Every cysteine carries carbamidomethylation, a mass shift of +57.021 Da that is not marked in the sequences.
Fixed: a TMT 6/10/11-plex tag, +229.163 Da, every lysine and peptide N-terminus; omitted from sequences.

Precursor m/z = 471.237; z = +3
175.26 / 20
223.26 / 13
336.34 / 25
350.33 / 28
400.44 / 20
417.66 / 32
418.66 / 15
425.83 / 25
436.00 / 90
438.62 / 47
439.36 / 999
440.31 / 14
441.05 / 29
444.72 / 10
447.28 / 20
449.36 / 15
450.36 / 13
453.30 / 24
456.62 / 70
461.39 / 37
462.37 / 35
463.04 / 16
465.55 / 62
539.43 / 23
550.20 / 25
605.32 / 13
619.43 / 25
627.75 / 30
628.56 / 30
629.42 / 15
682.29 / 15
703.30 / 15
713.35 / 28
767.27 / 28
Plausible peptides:
1. RSPEYTNCR	90%
Modified residues: only the fixed ones
Elemental formula: C55[13C]4H95N18[15N]O19S
Cleavages seen: 4 of 8
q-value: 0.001
From protein: Terminal uridylyltransferase 4 (Tut4, B2RX14)
Location: 315-323
Taxon: Mus musculus
Observed mass: 1410.689 Da
Peaks accounted for:
175.26 / 20 = ?
223.26 / 13 = ?
336.34 / 25 = ?
350.33 / 28 = b4²⁺
400.44 / 20 = ?
417.66 / 32 = ?
418.66 / 15 = ?
425.83 / 25 = ?
436.00 / 90 = ?
438.62 / 47 = ?
439.36 / 999 = ?
440.31 / 14 = ?
441.05 / 29 = ?
444.72 / 10 = ?
447.28 / 20 = ?
449.36 / 15 = ?
450.36 / 13 = ?
453.30 / 24 = ?
456.62 / 70 = ?
461.39 / 37 = y7-H2O²⁺
462.37 / 35 = ?
463.04 / 16 = ?
465.55 / 62 = p-H2O³⁺
539.43 / 23 = b7²⁺
550.20 / 25 = y4
605.32 / 13 = ?
619.43 / 25 = b8²⁺
627.75 / 30 = ?
628.56 / 30 = ?
629.42 / 15 = ?
682.29 / 15 = ?
703.30 / 15 = ?
713.35 / 28 = y5
767.27 / 28 = ?

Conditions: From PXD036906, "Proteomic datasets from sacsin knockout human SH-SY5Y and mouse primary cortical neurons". The sample is from Mus musculus. Lysates acetone precipitated, reduced, alkylated, trypsin digested, TMT labelled and mixed, high pH reversed-phase fractionated into 24 concatenated fractions; nanoLC C18 on Orbitrap Fusion Lumos in SPS-MS3 mode. Proteins were digested with trypsin. Spectra were acquired by CID fragmentation. Fragment tolerance: 0.5 m/z.